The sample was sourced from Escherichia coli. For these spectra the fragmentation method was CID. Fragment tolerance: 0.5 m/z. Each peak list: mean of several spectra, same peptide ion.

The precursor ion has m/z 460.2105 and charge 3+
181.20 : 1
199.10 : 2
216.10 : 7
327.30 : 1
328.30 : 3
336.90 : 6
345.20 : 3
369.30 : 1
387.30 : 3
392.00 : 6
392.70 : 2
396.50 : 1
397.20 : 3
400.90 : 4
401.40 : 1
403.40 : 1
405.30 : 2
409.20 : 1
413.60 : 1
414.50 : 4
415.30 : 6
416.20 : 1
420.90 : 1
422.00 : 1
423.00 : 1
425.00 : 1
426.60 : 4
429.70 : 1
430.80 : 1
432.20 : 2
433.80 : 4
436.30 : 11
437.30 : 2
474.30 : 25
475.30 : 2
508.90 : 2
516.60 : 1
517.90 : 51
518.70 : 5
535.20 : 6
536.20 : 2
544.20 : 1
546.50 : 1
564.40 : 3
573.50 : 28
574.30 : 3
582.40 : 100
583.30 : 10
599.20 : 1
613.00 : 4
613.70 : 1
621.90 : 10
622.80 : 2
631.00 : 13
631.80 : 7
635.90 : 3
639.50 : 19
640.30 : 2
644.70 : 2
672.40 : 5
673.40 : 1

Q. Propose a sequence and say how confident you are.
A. TNESFQHVTC[+57.0215]R [99%]

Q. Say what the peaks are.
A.
m/z 436.30: y3
m/z 672.40: y5
m/z 336.90: y5²⁺
m/z 400.90: y6²⁺
m/z 474.30: y7²⁺
m/z 517.90: y8²⁺
m/z 582.40: y9²⁺
m/z 639.50: y10²⁺
m/z 216.10: b2
m/z 345.20: b3
m/z 573.50: y9-H2O²⁺
m/z 199.10: b2-NH3
m/z 437.30: y3 iso1
m/z 673.40: y5 iso1